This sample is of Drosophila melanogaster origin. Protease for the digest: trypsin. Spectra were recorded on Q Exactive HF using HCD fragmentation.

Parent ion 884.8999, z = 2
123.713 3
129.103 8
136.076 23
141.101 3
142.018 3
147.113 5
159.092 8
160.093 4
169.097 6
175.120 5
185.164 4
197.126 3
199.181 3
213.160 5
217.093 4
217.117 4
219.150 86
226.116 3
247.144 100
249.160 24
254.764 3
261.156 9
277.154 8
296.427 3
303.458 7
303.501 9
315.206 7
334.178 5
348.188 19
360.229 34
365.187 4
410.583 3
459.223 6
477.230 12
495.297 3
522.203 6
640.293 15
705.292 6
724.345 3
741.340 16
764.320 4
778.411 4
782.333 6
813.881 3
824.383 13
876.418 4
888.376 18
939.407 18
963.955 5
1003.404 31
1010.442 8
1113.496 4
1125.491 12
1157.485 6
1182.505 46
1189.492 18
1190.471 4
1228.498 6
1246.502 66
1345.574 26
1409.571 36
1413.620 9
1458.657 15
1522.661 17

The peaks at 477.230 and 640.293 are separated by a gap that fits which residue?
Gap of 163.063 observed, consistent with residue mass 163.063 for tyrosine (Y).

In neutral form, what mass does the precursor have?
1767.785 Da, which is the difference m/z − 1.00728 multiplied by 2.

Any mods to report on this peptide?
Yes, as follows: oxidation on M8.

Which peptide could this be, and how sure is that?
FVLYGWDM[+15.9949]TYESNK
Conf.: very high, 99%
Lower-ranked matches: n/a

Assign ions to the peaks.
- 129.10: y(1)-H2O
- 136.08: imm(Y)
- 147.11: y(1)
- 159.09: imm(W)
- 185.16: internal VL-CO
- 213.16: internal VL
- 219.15: a(2)
- 247.14: b(2)
- 249.16: internal LY-CO
- 261.16: y(2)
- 277.15: internal LY
- 334.18: internal LYG
- 348.19: y(3)
- 360.23: b(3)
- 459.22: y(4)-H2O
- 477.23: y(4)
- 522.20: internal YGWD
- 640.29: y(5)
- 705.29: y(11)++
- 741.34: y(6)
- 824.38: y(7)-CH4SO
- 888.38: y(7)
- 939.41: y(8)-CH4SO
- 1003.40: y(8)
- 1010.44: b(8)-H2O
- 1125.49: y(9)-CH4SO
- 1182.51: y(10)-CH4SO
- 1189.49: y(9)
- 1228.50: y(10)-H2O
- 1246.50: y(10)
- 1345.57: y(11)-CH4SO
- 1409.57: y(11)
- 1458.66: y(12)-CH4SO
- 1522.66: y(12)

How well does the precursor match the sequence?
Since the calculated m/z is 884.8980, the error works out to +2.2 ppm.

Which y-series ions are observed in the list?
y1, y2, y3, y4, y5, y6, y7, y8, y9, y10, y11 and y12.

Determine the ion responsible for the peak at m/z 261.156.
The ion at m/z 261.156 is y(2), corresponding to the last 2 residues (NK), charge 1+.